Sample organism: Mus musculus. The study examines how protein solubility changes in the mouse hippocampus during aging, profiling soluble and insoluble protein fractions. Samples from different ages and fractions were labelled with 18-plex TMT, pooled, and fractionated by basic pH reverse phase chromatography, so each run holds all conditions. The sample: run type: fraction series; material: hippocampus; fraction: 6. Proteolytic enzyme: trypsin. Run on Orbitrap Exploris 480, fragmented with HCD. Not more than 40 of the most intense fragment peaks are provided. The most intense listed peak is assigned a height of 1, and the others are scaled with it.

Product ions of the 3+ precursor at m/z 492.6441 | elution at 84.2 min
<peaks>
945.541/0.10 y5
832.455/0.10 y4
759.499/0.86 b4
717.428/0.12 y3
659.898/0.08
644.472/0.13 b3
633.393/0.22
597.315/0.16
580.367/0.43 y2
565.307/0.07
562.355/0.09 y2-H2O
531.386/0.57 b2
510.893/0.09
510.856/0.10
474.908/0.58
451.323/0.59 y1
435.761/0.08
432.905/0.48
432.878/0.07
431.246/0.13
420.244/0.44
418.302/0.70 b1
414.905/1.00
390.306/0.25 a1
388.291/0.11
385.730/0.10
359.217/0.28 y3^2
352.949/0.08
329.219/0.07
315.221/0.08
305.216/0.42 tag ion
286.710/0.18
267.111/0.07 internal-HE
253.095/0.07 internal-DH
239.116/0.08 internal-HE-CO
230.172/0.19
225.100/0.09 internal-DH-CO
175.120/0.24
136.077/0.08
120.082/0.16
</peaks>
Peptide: (tmtpro)-IILDHEK(tmtpro) (confident, 99%)
Molecular formula: C55[13C]14H116N12[15N]4O18; Precursor error: +6.8 ppm; Matched intensity: 51%; Bond coverage: 6 of 6; Neutral mass: 1474.910 Da; Order not fixed by the main ion series: none